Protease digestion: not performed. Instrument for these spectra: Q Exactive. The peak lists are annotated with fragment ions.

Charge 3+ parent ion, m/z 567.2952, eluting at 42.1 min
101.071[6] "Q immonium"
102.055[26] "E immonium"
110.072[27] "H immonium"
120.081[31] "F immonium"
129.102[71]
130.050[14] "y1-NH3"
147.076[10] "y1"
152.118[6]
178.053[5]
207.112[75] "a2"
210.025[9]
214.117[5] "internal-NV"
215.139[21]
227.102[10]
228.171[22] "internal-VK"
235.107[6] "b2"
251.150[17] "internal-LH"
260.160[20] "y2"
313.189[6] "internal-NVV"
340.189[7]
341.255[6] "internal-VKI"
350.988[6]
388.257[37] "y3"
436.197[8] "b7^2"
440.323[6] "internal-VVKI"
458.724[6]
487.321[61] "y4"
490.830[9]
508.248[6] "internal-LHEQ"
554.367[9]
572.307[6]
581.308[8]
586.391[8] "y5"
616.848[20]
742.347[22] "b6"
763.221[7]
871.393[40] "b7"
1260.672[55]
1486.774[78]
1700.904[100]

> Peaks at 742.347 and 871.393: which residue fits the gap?
Observed 129.046, residue mass 129.043, matched to glutamate (E).

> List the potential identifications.
SFLHEQEENVVKIQ
How sure: almost certain

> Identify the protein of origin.
Ras GTPase-activating-like protein IQGAP2 (IQGAP2, Q13576), residues 685 to 698.

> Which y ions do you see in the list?
y1, y2, y3, y4 and y5.

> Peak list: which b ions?
b2, b6 and b7.

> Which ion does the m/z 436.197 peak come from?
At m/z 436.197 the ion is b7^2, which denotes the first 7 residues (SFLHEQE), charge 2+.